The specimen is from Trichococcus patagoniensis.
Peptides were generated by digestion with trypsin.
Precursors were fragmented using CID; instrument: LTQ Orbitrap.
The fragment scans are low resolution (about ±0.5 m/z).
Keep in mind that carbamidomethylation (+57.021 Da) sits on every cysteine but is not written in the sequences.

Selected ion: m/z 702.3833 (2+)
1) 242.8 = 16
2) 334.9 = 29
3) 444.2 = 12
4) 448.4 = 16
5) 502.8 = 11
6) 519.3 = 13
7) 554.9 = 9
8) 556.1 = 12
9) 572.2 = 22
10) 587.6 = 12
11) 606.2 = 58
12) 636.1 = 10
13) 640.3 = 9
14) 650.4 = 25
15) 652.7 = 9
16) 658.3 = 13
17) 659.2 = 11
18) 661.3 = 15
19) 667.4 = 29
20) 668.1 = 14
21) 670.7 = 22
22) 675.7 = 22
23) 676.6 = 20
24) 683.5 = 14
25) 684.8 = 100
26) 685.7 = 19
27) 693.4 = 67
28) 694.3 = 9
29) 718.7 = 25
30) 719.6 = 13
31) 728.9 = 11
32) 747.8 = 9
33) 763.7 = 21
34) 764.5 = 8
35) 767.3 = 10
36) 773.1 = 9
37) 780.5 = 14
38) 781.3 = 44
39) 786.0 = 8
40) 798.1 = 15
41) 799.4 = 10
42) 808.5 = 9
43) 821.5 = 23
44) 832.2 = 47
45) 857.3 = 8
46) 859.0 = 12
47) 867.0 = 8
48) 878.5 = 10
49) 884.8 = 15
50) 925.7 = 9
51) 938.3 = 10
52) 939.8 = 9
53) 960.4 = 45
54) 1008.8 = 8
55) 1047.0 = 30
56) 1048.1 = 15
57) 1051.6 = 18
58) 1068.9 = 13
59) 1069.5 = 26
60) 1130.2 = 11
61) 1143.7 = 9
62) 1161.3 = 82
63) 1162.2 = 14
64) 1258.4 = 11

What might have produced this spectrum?
NQNSQLLSALSTK - firm, 99%

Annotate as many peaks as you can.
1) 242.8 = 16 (n/a)
2) 334.9 = 29 (y3)
3) 444.2 = 12 (b4)
4) 448.4 = 16 (y4)
5) 502.8 = 11 (n/a)
6) 519.3 = 13 (y5)
7) 554.9 = 9 (n/a)
8) 556.1 = 12 (n/a)
9) 572.2 = 22 (b5)
10) 587.6 = 12 (n/a)
11) 606.2 = 58 (y6)
12) 636.1 = 10 (n/a)
13) 640.3 = 9 (n/a)
14) 650.4 = 25 (n/a)
15) 652.7 = 9 (n/a)
16) 658.3 = 13 (n/a)
17) 659.2 = 11 (n/a)
18) 661.3 = 15 (n/a)
19) 667.4 = 29 (b6-H2O)
20) 668.1 = 14 (n/a)
21) 670.7 = 22 (n/a)
22) 675.7 = 22 (n/a)
23) 676.6 = 20 (n/a)
24) 683.5 = 14 (n/a)
25) 684.8 = 100 (n/a)
26) 685.7 = 19 (n/a)
27) 693.4 = 67 (p-H2O(2+))
28) 694.3 = 9 (n/a)
29) 718.7 = 25 (n/a)
30) 719.6 = 13 (n/a)
31) 728.9 = 11 (n/a)
32) 747.8 = 9 (n/a)
33) 763.7 = 21 (n/a)
34) 764.5 = 8 (n/a)
35) 767.3 = 10 (n/a)
36) 773.1 = 9 (n/a)
37) 780.5 = 14 (n/a)
38) 781.3 = 44 (b7-NH3)
39) 786.0 = 8 (n/a)
40) 798.1 = 15 (b7)
41) 799.4 = 10 (n/a)
42) 808.5 = 9 (n/a)
43) 821.5 = 23 (n/a)
44) 832.2 = 47 (y8)
45) 857.3 = 8 (n/a)
46) 859.0 = 12 (n/a)
47) 867.0 = 8 (n/a)
48) 878.5 = 10 (n/a)
49) 884.8 = 15 (n/a)
50) 925.7 = 9 (n/a)
51) 938.3 = 10 (b9-H2O)
52) 939.8 = 9 (n/a)
53) 960.4 = 45 (y9)
54) 1008.8 = 8 (n/a)
55) 1047.0 = 30 (n/a)
56) 1048.1 = 15 (n/a)
57) 1051.6 = 18 (n/a)
58) 1068.9 = 13 (n/a)
59) 1069.5 = 26 (b10)
60) 1130.2 = 11 (n/a)
61) 1143.7 = 9 (n/a)
62) 1161.3 = 82 (y11)
63) 1162.2 = 14 (y11 iso1)
64) 1258.4 = 11 (n/a)